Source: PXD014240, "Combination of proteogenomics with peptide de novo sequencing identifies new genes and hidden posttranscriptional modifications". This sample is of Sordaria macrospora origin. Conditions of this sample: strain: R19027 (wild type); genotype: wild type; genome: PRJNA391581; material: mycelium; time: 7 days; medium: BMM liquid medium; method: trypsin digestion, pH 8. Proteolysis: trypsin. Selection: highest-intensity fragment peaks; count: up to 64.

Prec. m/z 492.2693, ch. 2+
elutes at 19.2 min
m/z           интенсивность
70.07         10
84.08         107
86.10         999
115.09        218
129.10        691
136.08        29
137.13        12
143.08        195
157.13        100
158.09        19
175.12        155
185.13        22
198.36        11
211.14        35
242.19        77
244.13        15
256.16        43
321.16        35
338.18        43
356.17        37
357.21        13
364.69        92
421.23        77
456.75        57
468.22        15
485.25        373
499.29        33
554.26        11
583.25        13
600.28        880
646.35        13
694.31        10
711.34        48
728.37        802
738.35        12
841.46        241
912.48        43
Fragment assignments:
84.08 → K-NH3 immonium
86.10 → L/I immonium
115.09 → a2
136.08 → Y immonium
143.08 → b2
157.13 → int AI-CO
158.09 → y1-NH3
175.12 → y1
185.13 → int AI
242.19 → int IK
244.13 → int KD
256.16 → b3
321.16 → y2-NH3
338.18 → y2
356.17 → y5-NH3 2+
357.21 → int IKD
364.69 → y5 2+
421.23 → y6 2+
456.75 → y7 2+
468.22 → y3-NH3
485.25 → y3
499.29 → b5
583.25 → y4-NH3
600.28 → y4
646.35 → b6
711.34 → y5-NH3
728.37 → y5
841.46 → y6
912.48 → y7
Matches:
1) AAIKDFYR	firm
Precursor mass error: +0.4 ppm; Bonds covered: 7 of 7; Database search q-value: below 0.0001; From protein: alpha-glucosidase (SMACR_08406, A0A8S8ZKS2); Protein positions: 623-630; Species: Sordaria macrospora; Order taken from the database: none